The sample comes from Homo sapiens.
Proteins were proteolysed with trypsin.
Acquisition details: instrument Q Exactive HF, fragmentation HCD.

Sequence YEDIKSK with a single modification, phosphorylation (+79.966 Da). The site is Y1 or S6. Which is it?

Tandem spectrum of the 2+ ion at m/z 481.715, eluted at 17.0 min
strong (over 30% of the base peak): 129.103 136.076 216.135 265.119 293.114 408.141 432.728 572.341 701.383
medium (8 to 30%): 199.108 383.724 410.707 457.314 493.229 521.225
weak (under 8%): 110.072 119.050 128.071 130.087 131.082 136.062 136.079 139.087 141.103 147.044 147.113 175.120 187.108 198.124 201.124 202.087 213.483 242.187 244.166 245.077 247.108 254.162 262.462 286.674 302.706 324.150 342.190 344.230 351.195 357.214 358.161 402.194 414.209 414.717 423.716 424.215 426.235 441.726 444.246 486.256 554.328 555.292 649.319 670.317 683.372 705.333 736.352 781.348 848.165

It is on S6, making the peptide YEDIKS[Phospho]K. S6 accounts for b2 at 293.114, b3 at 408.141 and b4 at 521.225, which Y1 cannot do.

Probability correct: 0.99
Matched peaks: y1-H2O 129.103; y1-NH3 130.087; imm. Y 136.076; y1 147.113; y2-H3PO4 216.135; internal IK 242.187; internal ED 245.077; a2 265.119; y5-H3PO4^2 286.674; b2 293.114; y3-H3PO4 344.230; y6-H3PO4^2 351.195; internal DIK 357.214; internal EDI 358.161; b3 408.141; precursor-H3PO4^2 432.728; y4-H3PO4 457.314; internal EDIK 486.256; a4 493.229; b4 521.225; y4 555.292; y5-H3PO4 572.341; b5 649.319; y5 670.317; y6-H3PO4 701.383; y6-H2O 781.348